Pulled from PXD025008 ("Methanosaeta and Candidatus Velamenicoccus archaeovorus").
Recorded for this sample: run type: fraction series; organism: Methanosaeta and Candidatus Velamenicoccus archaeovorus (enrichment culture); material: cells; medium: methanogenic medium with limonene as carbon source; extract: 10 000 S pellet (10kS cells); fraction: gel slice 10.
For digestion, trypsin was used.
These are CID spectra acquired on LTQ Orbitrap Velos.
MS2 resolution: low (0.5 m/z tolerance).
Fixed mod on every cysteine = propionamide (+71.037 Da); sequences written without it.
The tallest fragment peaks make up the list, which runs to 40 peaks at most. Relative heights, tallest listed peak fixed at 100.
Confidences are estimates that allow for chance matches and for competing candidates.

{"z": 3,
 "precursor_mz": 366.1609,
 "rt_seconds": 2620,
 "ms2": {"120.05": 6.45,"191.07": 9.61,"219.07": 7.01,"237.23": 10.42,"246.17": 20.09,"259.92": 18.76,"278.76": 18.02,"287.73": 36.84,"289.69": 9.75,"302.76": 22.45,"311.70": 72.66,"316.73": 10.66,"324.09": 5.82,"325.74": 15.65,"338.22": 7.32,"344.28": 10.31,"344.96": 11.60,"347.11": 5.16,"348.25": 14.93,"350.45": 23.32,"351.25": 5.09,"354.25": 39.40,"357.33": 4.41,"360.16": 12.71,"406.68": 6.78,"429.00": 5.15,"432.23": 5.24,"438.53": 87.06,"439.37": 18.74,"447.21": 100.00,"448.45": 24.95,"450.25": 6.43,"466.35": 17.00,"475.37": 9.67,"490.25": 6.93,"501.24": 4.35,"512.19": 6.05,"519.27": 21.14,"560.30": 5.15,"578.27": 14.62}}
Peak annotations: 360.16 y3; 447.21 y4; 578.27 y5; 289.69 y5²⁺; 406.68 y7²⁺; 475.37 y8²⁺; 432.23 b3; 519.27 b4; 325.74 b5²⁺; 501.24 b4-H2O; 316.73 b5-H2O²⁺; 466.35 b8²⁺ or y8-H2O²⁺
Possible peptides: {"FHFSMSHGF": 0.99}
Molecular formula: C52H65N13O12S; Precursor mass error: +1.1 ppm; Share of listed intensity explained: 31%; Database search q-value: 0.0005; Measured neutral mass: 1095.461 Da; Order not fixed by the main ion series: H7-F9